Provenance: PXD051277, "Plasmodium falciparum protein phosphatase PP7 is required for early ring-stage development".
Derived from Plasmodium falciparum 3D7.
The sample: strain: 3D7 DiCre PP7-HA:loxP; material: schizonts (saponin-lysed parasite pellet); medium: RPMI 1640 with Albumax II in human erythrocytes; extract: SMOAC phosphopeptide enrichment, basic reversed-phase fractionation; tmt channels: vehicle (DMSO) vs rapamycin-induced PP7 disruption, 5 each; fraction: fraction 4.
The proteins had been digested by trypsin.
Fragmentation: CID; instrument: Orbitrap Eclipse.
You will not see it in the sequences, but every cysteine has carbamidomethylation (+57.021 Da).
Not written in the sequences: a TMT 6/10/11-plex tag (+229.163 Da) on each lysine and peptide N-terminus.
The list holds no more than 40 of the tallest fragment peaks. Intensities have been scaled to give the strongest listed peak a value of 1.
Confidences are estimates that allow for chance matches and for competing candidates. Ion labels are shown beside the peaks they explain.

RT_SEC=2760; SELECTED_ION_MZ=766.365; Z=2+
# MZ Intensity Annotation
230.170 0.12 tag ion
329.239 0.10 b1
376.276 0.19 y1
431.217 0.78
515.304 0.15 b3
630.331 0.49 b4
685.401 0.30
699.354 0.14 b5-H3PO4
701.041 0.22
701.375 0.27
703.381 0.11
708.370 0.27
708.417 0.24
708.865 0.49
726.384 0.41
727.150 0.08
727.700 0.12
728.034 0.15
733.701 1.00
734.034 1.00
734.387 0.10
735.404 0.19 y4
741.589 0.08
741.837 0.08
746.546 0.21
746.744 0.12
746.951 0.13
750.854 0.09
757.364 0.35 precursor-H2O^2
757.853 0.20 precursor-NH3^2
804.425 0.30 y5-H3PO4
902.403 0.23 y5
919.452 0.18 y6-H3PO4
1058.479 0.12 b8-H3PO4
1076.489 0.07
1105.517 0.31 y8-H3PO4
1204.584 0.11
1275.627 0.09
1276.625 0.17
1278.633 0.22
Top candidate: VGEDS[+79.9663]NNMK [very high]
Modified residues: phosphorylation on S5
Elemental formula: C54[13C]8H105N14[15N]2O24PS
Intensity explained: 31%
From protein: SNF2 helicase, putative (PF3D7_0624600, C6KT82)
Position in protein: 1768-1776
Taxon: Plasmodium falciparum
Measured neutral mass: 1530.715 Da